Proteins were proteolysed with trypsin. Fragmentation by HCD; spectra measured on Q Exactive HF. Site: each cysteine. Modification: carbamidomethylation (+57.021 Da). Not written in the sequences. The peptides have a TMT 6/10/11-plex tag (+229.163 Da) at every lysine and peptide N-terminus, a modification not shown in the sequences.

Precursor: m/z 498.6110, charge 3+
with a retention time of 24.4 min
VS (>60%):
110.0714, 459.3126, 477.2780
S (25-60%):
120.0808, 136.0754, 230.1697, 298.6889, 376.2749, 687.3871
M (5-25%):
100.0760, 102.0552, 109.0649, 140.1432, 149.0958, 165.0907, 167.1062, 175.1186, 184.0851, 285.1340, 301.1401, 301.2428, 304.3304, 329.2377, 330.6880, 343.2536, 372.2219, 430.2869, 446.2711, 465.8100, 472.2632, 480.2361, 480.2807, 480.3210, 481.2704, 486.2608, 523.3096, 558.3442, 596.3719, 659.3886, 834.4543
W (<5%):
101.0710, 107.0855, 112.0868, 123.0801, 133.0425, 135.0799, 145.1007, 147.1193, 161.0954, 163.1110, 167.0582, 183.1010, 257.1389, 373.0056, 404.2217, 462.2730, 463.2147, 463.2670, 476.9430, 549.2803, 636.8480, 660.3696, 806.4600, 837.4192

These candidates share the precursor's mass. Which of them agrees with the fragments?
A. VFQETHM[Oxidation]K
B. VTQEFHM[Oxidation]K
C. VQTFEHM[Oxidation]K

B - VTQEFHM[Oxidation]K. Totals of matched b and y ions: 7 for A, 11 for B and 8 for C.

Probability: 0.99
Labelled peaks:
imm. Q: 101.0710
imm. E: 102.0552
imm. H: 110.0714
imm. F: 120.0808
whole tag: 230.1697
y3-CH4SO^2: 298.6889
a1: 301.2428
b1: 329.2377
y3^2: 330.6880
y4-CH4SO^2: 372.2219
y1: 376.2749
y4^2: 404.2217
b2: 430.2869
y2-CH4SO: 459.3126
precursor-CH4SO^3: 477.2780
b6^2: 486.2608
y2: 523.3096
b3: 558.3442
y3-CH4SO: 596.3719
a4: 659.3886
y3: 660.3696
b4: 687.3871
a5: 806.4600
b5: 834.4543